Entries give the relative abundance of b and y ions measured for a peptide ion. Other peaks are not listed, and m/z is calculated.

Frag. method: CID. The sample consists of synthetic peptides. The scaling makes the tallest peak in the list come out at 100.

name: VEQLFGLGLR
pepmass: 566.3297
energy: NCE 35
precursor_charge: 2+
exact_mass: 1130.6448
mz_values: [175.119,229.118,288.203,331.703,345.224,357.177,388.245,452.274,458.309,470.261,515.330,516.795,617.329,662.398,674.351,775.482,787.435,844.456,903.541,957.540,1032.584]
intensity_values: [13,19,19,3,95,31,2,65,17,42,100,24,56,82,15,40,48,18,49,18,1]
label: ["y1","b2","y2","y6²⁺","y3","b3","y7²⁺","y8²⁺","y4","b4","y5","y9²⁺","b5","y6","b6","y7","b7","b8","y8","b9","y9"]

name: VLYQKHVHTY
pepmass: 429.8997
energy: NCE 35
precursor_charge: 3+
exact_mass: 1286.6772
mz_values: [182.081,213.160,283.129,328.661,420.188,456.738,503.285,538.270,553.809,594.812,656.315]
intensity_values: [3,8,4,2,2,2,9,100,7,30,3]
label: ["y1","b2","y2","y5²⁺","y3","y7²⁺","b8²⁺","y8²⁺","b9²⁺","y9²⁺","y5"]

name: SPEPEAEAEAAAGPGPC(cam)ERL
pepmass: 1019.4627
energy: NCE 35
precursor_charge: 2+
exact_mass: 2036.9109
mz_values: [314.135,514.253,540.230,611.267,614.293,674.329,714.333,731.350,740.310,811.347,828.403,862.899,885.425,927.420,940.389,953.915,956.462,975.947,1011.427,1027.499,1082.464,1098.536,1153.501,1210.522,1227.579,1298.616,1307.575,1364.596,1427.658,1498.695,1724.791,1750.722,1853.833]
intensity_values: [2,2,3,4,1,8,2,4,7,8,55,48,100,4,12,16,55,4,2,26,19,27,34,16,14,22,1,4,11,7,9,1,1]
label: ["b3","y10²⁺","b5","b6","y12²⁺","y5","y14²⁺","y6","b7","b8","y7","y17²⁺","y8","y18²⁺","b9","b19²⁺","y9","y19²⁺","b10","y10","b11","y11","b12","b13","y12","y13","b14","b15","y14","y15","y17","b18","y18"]

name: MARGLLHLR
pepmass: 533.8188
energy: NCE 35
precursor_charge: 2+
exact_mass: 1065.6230
mz_values: [175.119,203.085,288.203,326.219,354.729,359.186,390.221,416.207,425.262,432.780,446.763,468.299,538.346,642.376,651.430,708.452,779.435,864.553,892.519]
intensity_values: [47,5,16,2,3,25,99,8,32,37,39,17,17,40,16,100,56,39,83]
label: ["y1","b2","y2","y5²⁺","y6²⁺","b3","b7²⁺","b4","y3","y7²⁺","b8²⁺","y8²⁺","y4","b6","y5","y6","b7","y7","b8"]

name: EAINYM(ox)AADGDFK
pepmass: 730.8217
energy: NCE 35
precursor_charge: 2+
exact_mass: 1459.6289
mz_values: [294.181,314.171,409.208,428.214,466.230,517.218,574.240,581.257,591.277,630.782,652.294,666.300,723.331,738.313,809.350,870.366,880.387,995.414,1033.430,1052.435,1147.472,1167.462,1314.531]
intensity_values: [32,10,6,10,38,15,27,60,19,4,54,7,43,4,9,100,13,20,65,2,46,34,7]
label: ["y2","b3","y3","b4","y4","y9²⁺","y10²⁺","y5","b5","y11²⁺","y6","y12²⁺","y7","b6","b7","y8","b8","b9","y9","b10","y10","b11","b12"]

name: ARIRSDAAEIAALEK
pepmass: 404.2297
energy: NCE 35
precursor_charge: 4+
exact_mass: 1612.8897
mz_values: [147.113,230.642,266.160,276.155,322.703,324.174,350.198,361.868,385.717,387.224,389.239,409.226,421.236,422.742,425.230,446.921,458.261,460.277,462.924,485.757,489.935,497.331,514.958,531.314,542.299,559.290,577.817,613.336,644.398]
intensity_values: [4,5,11,4,8,6,1,9,64,6,100,1,12,2,2,4,4,31,1,76,3,2,2,18,61,1,23,5,5]
label: ["y1","y4²⁺","y5²⁺","y2","y6²⁺","b9³⁺","b6²⁺","b10³⁺","b7²⁺","y7²⁺","y3","b12³⁺","b8²⁺","y8²⁺","y12³⁺","b13³⁺","y9²⁺","y4","y13³⁺","b9²⁺","b14³⁺","b4","y14³⁺","y5","b10²⁺","y11²⁺","b11²⁺","b12²⁺","y6"]

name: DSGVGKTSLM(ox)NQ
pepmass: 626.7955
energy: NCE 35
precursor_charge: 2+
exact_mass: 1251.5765
mz_values: [260.088,261.119,359.156,408.155,416.178,423.222,447.721,496.740,497.255,521.239,525.766,544.273,553.761,569.282,608.271,645.320,709.319,732.352,837.413,845.436,894.435,992.472,993.503,1050.525,1106.515]
intensity_values: [9,15,29,23,6,1,1,6,11,14,47,20,15,8,39,14,20,13,11,30,100,43,19,3,23]
label: ["b3","y2","b4","y3","b5","b9²⁺","y8²⁺","b10²⁺","y9²⁺","y4","y10²⁺","b6","b11²⁺","y11²⁺","y5","b7","y6","b8","y7","b9","y8","b10","y9","y10","b11"]